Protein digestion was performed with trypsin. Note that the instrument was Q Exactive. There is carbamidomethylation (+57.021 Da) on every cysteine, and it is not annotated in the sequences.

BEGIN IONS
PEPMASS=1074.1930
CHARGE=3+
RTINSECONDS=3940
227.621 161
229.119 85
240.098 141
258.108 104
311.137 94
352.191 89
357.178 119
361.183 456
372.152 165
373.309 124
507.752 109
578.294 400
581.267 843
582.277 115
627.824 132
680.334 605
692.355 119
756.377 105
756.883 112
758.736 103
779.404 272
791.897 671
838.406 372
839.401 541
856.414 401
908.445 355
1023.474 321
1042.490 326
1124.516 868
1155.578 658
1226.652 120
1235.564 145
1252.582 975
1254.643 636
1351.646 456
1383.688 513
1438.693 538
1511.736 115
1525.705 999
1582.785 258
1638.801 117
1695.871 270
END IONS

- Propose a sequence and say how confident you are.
  1. SEGERPTVWLVEQALSSVQTDEVVGYGER [0.99]

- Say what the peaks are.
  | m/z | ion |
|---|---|
| 229.119 | int. VE |
| 240.098 | int. EQ-18 |
| 258.108 | int. EQ |
| 357.178 | int. VEQ |
| 361.183 | y3 |
| 578.294 | b10^2+ |
| 581.267 | y5 |
| 627.824 | b11^2+ |
| 680.334 | y6 |
| 692.355 | b12^2+ |
| 756.377 | b13^2+ |
| 756.883 | b13^2+ 13C |
| 779.404 | y7 |
| 791.897 | b14^2+ |
| 838.406 | b8-18 |
| 856.414 | b8 |
| 908.445 | y8 |
| 1023.474 | y9 |
| 1042.490 | b9 |
| 1124.516 | y10 |
| 1155.578 | b10 |
| 1226.652 | a11 |
| 1235.564 | y11-17 |
| 1252.582 | y11 |
| 1254.643 | b11 |
| 1351.646 | y12 |
| 1383.688 | b12 |
| 1438.693 | y13 |
| 1511.736 | b13 |
| 1525.705 | y14 |
| 1582.785 | b14 |
| 1638.801 | y15 |
| 1695.871 | b15 |

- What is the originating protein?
  Lipoprotein (MXAN_3690, Q1D646), residues 179 to 207.

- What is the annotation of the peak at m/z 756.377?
  m/z 756.377 is b13^2+: the first 13 residues (SEGERPTVWLVEQ), charge 2+.